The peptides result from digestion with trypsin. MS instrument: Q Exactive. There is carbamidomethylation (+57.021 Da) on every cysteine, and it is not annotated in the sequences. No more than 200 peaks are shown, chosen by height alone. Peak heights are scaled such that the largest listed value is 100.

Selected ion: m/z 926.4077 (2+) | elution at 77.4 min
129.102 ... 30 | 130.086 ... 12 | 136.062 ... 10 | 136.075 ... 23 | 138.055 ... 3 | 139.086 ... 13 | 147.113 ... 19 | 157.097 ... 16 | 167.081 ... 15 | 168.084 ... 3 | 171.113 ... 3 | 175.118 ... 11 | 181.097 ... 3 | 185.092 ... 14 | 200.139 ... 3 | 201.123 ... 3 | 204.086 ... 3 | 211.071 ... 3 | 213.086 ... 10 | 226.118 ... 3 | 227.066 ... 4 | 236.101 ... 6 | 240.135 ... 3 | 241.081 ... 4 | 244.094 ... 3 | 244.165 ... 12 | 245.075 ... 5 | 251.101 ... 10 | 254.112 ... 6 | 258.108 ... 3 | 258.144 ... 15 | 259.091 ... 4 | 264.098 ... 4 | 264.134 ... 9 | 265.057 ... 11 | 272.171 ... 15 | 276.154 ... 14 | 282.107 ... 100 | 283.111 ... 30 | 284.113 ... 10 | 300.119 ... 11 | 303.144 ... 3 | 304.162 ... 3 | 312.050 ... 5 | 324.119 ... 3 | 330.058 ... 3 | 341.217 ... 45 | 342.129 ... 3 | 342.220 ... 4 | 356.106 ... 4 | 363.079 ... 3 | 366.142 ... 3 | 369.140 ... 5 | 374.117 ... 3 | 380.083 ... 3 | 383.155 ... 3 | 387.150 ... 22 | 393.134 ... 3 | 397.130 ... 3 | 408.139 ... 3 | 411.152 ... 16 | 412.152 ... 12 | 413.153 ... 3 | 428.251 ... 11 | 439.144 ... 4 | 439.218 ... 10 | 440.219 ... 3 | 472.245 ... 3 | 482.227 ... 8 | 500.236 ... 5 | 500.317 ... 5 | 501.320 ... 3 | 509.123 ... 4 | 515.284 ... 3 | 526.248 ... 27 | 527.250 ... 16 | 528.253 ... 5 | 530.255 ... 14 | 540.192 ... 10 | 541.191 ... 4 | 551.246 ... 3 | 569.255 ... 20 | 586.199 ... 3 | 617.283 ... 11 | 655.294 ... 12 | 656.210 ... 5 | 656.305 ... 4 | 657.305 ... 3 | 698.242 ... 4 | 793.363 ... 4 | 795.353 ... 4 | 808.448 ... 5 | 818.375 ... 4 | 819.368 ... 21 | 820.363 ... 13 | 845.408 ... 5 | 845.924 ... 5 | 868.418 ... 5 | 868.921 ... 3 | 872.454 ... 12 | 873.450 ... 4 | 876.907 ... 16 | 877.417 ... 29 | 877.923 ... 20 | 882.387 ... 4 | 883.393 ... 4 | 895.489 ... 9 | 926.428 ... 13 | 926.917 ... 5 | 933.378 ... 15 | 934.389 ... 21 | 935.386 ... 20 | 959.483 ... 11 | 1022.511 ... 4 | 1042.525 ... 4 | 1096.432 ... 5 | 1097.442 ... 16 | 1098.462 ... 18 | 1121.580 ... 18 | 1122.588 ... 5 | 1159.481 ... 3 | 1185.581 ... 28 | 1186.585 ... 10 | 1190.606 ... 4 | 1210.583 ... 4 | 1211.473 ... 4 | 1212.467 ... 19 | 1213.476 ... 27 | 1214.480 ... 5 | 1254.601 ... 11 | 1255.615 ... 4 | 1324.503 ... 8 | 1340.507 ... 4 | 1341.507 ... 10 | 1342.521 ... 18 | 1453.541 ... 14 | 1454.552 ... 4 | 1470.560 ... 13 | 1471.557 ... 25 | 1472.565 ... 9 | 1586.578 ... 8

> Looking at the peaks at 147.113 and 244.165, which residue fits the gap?
Gap of 97.052 observed, consistent with residue mass 97.053 for proline (P).

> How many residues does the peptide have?
17 residues long.

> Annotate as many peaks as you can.
y1 = 147.113; y2 = 244.165; y3 = 341.217; y4 = 428.251; y5 = 515.284; y8 = 872.454; y9 = 959.483; y11 = 1185.581; b2 = 185.092; b4 = 387.150; b5 = 500.236; y1-H2O = 129.102; y1-NH3 = 130.086; y9-CH4SO = 895.489; y11-CH4SO = 1121.580; y12-H3PO4 = 1254.601; b2-H2O = 167.081; b3-H2O = 254.112; b4-H2O = 369.140; b5-H2O = 482.227; b6-H3PO4 = 569.255; b8-H3PO4 = 795.353; b9-H3PO4 = 882.387; a2 = 157.097; p-H3PO4²⁺ = 877.417; int PSD-H2O = 282.107; int PSD = 300.119; b2-H2O isotope = 168.084; int PSD-H2O isotope = 283.111; int PSD-H2O 2nd isotope = 284.113; y3 isotope = 342.220; y8 isotope = 873.450; p-H3PO4²⁺ isotope = 877.923; b9-H3PO4 isotope = 883.393; y11-CH4SO isotope = 1122.588; y11 isotope = 1186.585; y12-H3PO4 isotope = 1255.615

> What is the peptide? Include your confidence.
1. SPSDLS[Phospho]PESPM[Oxidation]LSSPPK: 98%

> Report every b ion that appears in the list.
b2, b4 and b5.

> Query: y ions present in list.
y1, y2, y3, y4, y5, y8, y9 and y11.

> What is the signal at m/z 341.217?
mz=341.217; ion=y3; description=the last 3 residues (PPK), charge 1+

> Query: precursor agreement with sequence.
Referenced to the computed m/z of 926.4077, the error is 0.0 ppm.